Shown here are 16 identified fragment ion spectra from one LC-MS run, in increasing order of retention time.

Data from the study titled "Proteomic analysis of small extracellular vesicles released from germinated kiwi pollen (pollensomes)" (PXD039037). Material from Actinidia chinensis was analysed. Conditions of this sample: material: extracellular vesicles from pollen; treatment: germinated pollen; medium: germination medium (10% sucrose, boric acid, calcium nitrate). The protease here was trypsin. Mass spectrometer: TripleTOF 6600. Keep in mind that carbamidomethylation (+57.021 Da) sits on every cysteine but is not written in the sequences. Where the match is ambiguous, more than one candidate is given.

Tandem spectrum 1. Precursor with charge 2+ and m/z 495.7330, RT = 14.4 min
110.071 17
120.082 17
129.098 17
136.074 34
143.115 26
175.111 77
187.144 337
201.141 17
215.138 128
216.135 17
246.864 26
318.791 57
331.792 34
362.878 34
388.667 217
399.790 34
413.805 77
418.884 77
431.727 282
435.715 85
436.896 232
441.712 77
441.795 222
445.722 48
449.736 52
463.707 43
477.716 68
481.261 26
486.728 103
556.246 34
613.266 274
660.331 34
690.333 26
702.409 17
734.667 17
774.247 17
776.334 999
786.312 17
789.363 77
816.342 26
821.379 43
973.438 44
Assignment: TLYGDHER [95%]
Taxon: Actinidia chinensis
Measured neutral mass: 989.451 Da
Annotated peaks:
556.246,y4+
613.266,y5+
776.334,y6+
388.667,y6++
215.138,b2+
816.342,b7+
187.144,a2+
486.728,prec-H2O++
110.071,imm H
136.074,imm Y

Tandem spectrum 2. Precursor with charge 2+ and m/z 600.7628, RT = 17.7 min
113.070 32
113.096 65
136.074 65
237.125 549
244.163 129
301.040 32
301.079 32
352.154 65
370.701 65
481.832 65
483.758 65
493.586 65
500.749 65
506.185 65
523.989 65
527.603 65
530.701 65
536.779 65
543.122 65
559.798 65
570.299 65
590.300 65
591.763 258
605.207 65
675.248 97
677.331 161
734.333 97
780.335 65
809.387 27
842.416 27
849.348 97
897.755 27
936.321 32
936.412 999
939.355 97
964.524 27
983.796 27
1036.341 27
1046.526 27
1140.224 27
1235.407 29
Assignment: TYSDGSGASMPK [90%]
Taxon: Actinidia chinensis
Measured neutral mass: 1199.511 Da
Annotated peaks:
244.163,y2+
590.300,y6+
677.331,y7+
936.412,y10+
352.154,b3+
506.185,b5-H2O+
939.355,b10-H2O+
237.125,a2+
591.763,prec-H2O++
136.074,imm Y

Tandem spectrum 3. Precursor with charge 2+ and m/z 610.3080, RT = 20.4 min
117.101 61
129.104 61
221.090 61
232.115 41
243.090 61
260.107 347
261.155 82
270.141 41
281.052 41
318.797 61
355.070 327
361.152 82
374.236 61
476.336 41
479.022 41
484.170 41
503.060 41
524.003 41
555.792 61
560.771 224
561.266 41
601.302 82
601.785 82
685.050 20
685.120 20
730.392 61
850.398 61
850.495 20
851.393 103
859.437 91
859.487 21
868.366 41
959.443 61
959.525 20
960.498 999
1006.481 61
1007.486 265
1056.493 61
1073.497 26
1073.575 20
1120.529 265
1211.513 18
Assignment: VCTENEIINK [90%]
Measured neutral mass: 1218.601 Da
Annotated peaks:
261.155,y2+
374.236,y3+
859.437,y7+
960.498,y8+
1120.529,y9+
560.771,y9++
260.107,b2+
361.152,b3+
959.443,b8+
1073.497,b9+
129.104,y1-H2O+
232.115,a2+
601.302,prec-H2O++
601.785,prec-NH3++

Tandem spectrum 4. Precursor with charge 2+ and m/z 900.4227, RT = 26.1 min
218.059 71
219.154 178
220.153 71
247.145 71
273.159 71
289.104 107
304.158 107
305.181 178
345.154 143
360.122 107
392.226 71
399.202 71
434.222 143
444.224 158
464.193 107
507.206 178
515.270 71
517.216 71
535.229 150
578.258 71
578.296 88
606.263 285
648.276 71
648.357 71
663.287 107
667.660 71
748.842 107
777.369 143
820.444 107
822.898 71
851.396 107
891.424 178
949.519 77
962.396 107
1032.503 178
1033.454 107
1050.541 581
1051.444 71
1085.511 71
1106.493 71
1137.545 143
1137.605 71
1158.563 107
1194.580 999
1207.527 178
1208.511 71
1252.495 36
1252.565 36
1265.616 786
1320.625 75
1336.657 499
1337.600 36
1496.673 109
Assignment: VFGCAAGSTEATTLEASK [99%]
Measured neutral mass: 1798.831 Da
Annotated peaks:
305.181,y3+
434.222,y4+
648.357,y6+
820.444,y8+
1050.541,y10+
1137.545,y11+
1194.580,y12+
1265.616,y13+
1336.657,y14+
1496.673,y15+
748.842,y15++
777.369,y16++
247.145,b2+
464.193,b4+
535.229,b5+
606.263,b6+
663.287,b7+
1051.444,b11+
1032.503,y10-H2O+
517.216,b5-H2O+
962.396,b10-H2O+
1033.454,b11-H2O+
891.424,prec-H2O++
218.059,int. GC

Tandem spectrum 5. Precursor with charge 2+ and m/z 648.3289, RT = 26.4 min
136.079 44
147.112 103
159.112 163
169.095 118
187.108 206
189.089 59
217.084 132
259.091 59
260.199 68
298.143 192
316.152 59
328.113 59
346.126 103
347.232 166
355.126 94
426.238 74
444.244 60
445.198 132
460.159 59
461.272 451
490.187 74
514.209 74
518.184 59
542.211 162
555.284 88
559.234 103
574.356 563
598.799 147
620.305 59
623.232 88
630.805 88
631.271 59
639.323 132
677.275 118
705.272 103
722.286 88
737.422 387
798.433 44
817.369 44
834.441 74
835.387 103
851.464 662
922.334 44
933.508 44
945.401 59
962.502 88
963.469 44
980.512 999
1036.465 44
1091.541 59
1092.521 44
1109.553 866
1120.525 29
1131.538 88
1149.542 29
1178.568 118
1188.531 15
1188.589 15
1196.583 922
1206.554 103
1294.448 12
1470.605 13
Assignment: VSEENYINSIK [99%]
Measured neutral mass: 1294.643 Da
Annotated peaks:
147.112,y1+
260.199,y2+
347.232,y3+
461.272,y4+
574.356,y5+
737.422,y6+
851.464,y7+
426.238,y7++
980.512,y8+
1109.553,y9+
555.284,y9++
1196.583,y10+
598.799,y10++
187.108,b2+
316.152,b3+
445.198,b4+
559.234,b5+
722.286,b6+
835.387,b7+
1036.465,b9+
1149.542,b10+
444.244,y4-NH3+
834.441,y7-NH3+
962.502,y8-H2O+
963.469,y8-NH3+
1091.541,y9-H2O+
1092.521,y9-NH3+
1178.568,y10-H2O+
169.095,b2-H2O+
298.143,b3-H2O+
542.211,b5-NH3+
705.272,b6-NH3+
817.369,b7-H2O+
1131.538,b10-H2O+
159.112,a2+
639.323,prec-H2O++
189.089,int. SE-CO
217.084,int. SE
328.113,int. SEE-H2O
346.126,int. SEE

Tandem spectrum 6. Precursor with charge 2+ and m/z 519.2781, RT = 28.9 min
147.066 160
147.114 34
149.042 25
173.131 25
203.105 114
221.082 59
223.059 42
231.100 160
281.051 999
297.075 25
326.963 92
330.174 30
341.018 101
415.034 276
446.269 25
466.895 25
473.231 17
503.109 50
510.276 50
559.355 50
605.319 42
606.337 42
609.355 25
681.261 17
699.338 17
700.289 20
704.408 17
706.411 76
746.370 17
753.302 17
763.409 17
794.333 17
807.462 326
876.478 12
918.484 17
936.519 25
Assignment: TETFLEVAK [99%]
Taxon: Actinidia chinensis
Measured neutral mass: 1036.542 Da
Annotated peaks:
147.114,y1+
446.269,y4+
559.355,y5+
706.411,y6+
807.462,y7+
936.519,y8+
231.100,b2+
918.484,y8-H2O+
203.105,a2+
510.276,prec-H2O++

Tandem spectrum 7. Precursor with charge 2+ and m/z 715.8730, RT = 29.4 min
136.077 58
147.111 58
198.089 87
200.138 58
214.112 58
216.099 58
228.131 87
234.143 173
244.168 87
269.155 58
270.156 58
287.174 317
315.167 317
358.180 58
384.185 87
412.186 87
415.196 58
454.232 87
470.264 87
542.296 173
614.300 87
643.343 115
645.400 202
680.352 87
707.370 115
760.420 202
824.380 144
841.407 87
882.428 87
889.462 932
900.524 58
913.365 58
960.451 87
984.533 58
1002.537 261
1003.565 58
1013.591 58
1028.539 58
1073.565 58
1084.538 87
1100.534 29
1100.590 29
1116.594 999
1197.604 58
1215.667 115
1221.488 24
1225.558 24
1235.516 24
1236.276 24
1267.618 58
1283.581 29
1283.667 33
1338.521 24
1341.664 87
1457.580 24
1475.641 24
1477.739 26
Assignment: ASGVNLEDANLISK [90%]
Taxon: Actinidia chinensis
Measured neutral mass: 1429.731 Da
Annotated peaks:
147.111,y1+
234.143,y2+
645.400,y6+
760.420,y7+
889.462,y8+
1002.537,y9+
1116.594,y10+
1215.667,y11+
680.352,y13++
216.099,b3+
315.167,b4+
542.296,b6+
1084.538,b11+
1197.604,b12+
984.533,y9-H2O+
198.089,b3-H2O+
412.186,b5-NH3+
1267.618,b13-NH3+
287.174,a4+
707.370,prec-NH3++

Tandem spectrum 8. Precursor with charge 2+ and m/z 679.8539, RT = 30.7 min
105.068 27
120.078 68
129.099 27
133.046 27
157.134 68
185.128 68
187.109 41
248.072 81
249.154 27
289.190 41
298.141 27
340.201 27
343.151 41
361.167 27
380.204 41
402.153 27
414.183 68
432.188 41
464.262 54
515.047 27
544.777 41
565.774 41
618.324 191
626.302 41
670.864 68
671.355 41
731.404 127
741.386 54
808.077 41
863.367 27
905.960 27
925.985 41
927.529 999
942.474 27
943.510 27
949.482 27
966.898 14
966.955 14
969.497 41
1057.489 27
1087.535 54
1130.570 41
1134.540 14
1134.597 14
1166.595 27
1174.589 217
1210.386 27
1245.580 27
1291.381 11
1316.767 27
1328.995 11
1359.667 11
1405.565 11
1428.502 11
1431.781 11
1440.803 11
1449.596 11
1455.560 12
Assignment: ALSCPVLSAVGER [90%]
Taxon: Actinidia chinensis
Measured neutral mass: 1357.693 Da
Annotated peaks:
618.324,y6+
731.404,y7+
927.529,y9+
464.262,y9++
1174.589,y11+
185.128,b2+
432.188,b4+
741.386,b7+
414.183,b4-H2O+
1166.595,b12-H2O+
157.134,a2+
670.864,prec-H2O++
671.355,prec-NH3++
248.072,int. SC

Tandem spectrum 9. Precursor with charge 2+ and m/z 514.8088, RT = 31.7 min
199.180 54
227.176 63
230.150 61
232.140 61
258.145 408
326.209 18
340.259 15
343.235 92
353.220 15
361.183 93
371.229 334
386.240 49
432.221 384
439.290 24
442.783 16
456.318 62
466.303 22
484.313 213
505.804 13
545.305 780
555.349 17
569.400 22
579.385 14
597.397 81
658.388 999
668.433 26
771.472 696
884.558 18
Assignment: SGIIILAEGR [99%]
Taxon: Actinidia chinensis
Measured neutral mass: 1027.603 Da
Annotated peaks:
232.140,y2+
361.183,y3+
432.221,y4+
545.305,y5+
658.388,y6+
771.472,y7+
386.240,y7++
884.558,y8+
442.783,y8++
258.145,b3+
371.229,b4+
484.313,b5+
597.397,b6+
668.433,b7+
353.220,b4-H2O+
466.303,b5-H2O+
579.385,b6-H2O+
230.150,a3+
343.235,a4+
456.318,a5+
569.400,a6+
505.804,prec-H2O++
199.180,int. II-CO
227.176,int. II
340.259,int. III

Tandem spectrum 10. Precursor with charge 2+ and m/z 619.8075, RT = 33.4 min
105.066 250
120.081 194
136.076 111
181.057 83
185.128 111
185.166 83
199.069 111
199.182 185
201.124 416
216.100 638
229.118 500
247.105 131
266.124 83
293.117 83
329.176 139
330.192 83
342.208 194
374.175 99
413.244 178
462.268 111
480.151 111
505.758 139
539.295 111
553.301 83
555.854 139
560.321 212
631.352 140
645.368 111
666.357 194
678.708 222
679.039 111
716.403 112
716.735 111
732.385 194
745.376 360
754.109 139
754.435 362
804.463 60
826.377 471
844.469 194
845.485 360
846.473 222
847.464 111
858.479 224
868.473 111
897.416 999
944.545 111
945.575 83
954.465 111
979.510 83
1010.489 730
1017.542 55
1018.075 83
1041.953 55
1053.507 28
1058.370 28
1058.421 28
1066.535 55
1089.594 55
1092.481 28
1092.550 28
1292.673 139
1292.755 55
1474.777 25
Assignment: DIIACGFDISK [90%]
Taxon: Actinidia chinensis
Measured neutral mass: 1237.600 Da
Annotated peaks:
462.268,y4+
666.357,y6+
826.377,y7+
897.416,y8+
1010.489,y9+
505.758,y9++
229.118,b2+
342.208,b3+
413.244,b4+
553.301,y10-H2O++
201.124,a2+
120.081,imm F

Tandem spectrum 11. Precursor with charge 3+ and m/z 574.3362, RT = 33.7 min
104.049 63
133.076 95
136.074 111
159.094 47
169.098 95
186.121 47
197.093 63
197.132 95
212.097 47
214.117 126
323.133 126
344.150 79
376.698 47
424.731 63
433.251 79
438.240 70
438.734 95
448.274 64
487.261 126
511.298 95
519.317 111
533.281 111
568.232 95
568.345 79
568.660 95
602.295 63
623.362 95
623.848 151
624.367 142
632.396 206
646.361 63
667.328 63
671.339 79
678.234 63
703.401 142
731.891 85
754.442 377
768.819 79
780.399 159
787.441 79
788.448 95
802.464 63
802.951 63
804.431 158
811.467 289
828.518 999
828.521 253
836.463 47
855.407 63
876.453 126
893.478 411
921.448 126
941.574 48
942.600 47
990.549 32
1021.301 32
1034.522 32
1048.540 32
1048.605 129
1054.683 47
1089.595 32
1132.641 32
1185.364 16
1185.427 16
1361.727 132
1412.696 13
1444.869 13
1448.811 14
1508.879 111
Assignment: VNTQSHLLPVLATSIK [99%]
Taxon: Actinidia chinensis
Measured neutral mass: 1719.987 Da
Annotated peaks:
448.274,y4+
519.317,y5+
632.396,y6+
828.518,y8+
1054.683,y10+
754.442,y14++
811.467,y15++
214.117,b2+
667.328,b6+
780.399,b7+
893.478,b8+
990.549,b9+
1089.595,b10+
802.464,y15-H2O++
802.951,y15-NH3++
197.093,b2-NH3+
876.453,b8-NH3+
438.240,b8-H2O++
438.734,b8-NH3++
487.261,b9-NH3++
186.121,a2+
568.660,prec-NH3+++

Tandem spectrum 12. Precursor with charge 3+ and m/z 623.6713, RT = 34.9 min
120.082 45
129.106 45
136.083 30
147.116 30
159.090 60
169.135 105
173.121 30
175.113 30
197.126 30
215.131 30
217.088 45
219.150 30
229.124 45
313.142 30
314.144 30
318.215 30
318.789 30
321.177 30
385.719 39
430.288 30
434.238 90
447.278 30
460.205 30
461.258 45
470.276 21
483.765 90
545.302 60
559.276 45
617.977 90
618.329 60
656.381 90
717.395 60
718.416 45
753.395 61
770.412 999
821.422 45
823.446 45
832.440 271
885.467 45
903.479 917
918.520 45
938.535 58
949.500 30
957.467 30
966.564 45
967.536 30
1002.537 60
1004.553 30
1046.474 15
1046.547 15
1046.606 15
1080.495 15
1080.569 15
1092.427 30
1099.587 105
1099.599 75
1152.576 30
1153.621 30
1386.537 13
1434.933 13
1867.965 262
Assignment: LRLDSANPVADAESIVAK [90%]
Measured neutral mass: 1867.992 Da
Annotated peaks:
832.440,y8+
903.479,y9+
1002.537,y10+
1099.599,y11+
656.381,b6+
770.412,b7+
385.719,b7++
434.238,b8++
483.765,b9++
885.467,y9-H2O+
753.395,b7-NH3+
949.500,b9-NH3+

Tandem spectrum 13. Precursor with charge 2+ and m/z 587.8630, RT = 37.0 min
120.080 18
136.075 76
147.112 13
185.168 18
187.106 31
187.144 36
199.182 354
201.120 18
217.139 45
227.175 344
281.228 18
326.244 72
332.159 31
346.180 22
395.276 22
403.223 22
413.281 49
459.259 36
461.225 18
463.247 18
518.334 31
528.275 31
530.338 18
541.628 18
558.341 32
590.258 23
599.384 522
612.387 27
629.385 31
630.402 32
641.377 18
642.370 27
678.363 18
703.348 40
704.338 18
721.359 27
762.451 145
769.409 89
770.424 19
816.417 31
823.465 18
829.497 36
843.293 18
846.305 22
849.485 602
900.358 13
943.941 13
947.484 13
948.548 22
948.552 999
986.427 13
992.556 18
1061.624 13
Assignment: LIVSYPTLLR [99%]
Taxon: Actinidia chinensis
Measured neutral mass: 1173.711 Da
Annotated peaks:
599.384,y5+
762.451,y6+
849.485,y7+
948.552,y8+
1061.624,y9+
227.175,b2+
326.244,b3+
413.281,b4+
199.182,a2+
187.106,int. VS
136.075,imm Y

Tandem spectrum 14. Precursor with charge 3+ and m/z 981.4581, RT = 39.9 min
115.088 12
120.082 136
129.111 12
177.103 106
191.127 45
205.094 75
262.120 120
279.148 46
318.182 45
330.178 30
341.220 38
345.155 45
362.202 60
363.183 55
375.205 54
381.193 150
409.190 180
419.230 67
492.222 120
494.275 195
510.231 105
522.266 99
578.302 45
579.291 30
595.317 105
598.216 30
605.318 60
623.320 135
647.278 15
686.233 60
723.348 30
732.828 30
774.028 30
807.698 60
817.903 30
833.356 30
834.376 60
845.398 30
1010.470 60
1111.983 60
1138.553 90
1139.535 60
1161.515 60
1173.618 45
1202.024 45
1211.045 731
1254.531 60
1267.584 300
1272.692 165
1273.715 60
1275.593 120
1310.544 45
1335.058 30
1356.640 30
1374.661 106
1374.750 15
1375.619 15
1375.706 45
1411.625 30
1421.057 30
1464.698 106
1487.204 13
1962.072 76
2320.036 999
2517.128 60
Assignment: GFGFITPDDGGEDLFVHQSSIQSEGFR [90%]
Measured neutral mass: 2941.352 Da
Annotated peaks:
723.348,y6+
1010.470,y9+
1138.553,y10+
1275.593,y11+
1374.661,y12+
817.903,y14++
1111.983,y20++
2320.036,y21+
1211.045,y22++
1267.584,y23++
205.094,b2+
262.120,b3+
409.190,b4+
522.266,b5+
623.320,b6+
1356.640,y12-H2O+
1202.024,y22-H2O++
2517.128,y23-NH3+
605.318,b6-H2O+
1375.619,b26-H2O++
177.103,a2+
494.275,a5+
595.317,a6+
362.202,int. FIT
120.082,imm F
129.111,imm R

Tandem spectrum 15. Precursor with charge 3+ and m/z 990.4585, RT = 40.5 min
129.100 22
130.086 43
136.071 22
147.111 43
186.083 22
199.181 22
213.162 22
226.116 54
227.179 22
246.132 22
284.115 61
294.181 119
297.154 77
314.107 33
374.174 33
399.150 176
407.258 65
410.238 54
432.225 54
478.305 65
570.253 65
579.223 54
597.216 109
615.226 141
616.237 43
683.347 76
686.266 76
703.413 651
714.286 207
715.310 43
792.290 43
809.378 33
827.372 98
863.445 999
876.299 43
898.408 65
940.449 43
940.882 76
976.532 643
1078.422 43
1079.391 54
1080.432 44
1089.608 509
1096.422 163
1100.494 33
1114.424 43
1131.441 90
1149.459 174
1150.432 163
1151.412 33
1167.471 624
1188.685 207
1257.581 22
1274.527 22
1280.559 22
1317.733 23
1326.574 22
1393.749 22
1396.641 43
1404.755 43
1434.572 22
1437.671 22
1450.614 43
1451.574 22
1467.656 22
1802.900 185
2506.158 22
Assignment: WNYDGSSTGQAPGEDSEVILCPQAIFK [99%]
Taxon: Actinidia chinensis
Measured neutral mass: 2968.354 Da
Annotated peaks:
147.111,y1+
294.181,y2+
407.258,y3+
478.305,y4+
703.413,y6+
863.445,y7+
432.225,y7++
976.532,y8+
1089.608,y9+
1188.685,y10+
1317.733,y11+
1404.755,y12+
1802.900,y16+
2506.158,y24+
579.223,b4+
1096.422,b10+
1167.471,b11+
1450.614,b14+
130.086,y1-NH3+
792.290,b7-H2O+
1078.422,b10-H2O+
1079.391,b10-NH3+
1149.459,b11-H2O+
1150.432,b11-NH3+
213.162,int. VI
226.116,int. PQ
297.154,int. QAP
399.150,int. PGED
410.238,int. PQAI
615.226,int. PGEDSE

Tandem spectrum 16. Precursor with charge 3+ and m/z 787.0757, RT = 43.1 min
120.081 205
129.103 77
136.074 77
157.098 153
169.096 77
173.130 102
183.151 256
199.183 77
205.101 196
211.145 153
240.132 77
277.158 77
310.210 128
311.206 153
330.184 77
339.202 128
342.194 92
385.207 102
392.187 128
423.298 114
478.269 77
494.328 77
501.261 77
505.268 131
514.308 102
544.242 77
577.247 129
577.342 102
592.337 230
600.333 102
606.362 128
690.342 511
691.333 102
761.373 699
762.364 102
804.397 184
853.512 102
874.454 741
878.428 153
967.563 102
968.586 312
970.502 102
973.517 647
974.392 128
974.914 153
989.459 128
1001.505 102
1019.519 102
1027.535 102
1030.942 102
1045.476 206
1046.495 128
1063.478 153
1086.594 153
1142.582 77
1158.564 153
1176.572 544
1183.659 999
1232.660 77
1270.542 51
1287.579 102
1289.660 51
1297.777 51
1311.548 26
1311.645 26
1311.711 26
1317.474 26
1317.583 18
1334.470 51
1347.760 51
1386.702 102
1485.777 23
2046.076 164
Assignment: MKDGSLVNMSLPIVLAIDDEAK [90%]
Taxon: Actinidia chinensis
Measured neutral mass: 2358.205 Da
Annotated peaks:
577.247,y5+
690.342,y6+
761.373,y7+
874.454,y8+
973.517,y9+
1086.594,y10+
1183.659,y11+
592.337,y11++
1063.478,b10+
1176.572,b11+
1386.702,b13+
1485.777,b14+
129.103,y1-H2O+
1045.476,b10-H2O+
1158.564,b11-H2O+
183.151,int. LP-CO
211.145,int. LP
310.210,int. PIV
423.298,int. LPIV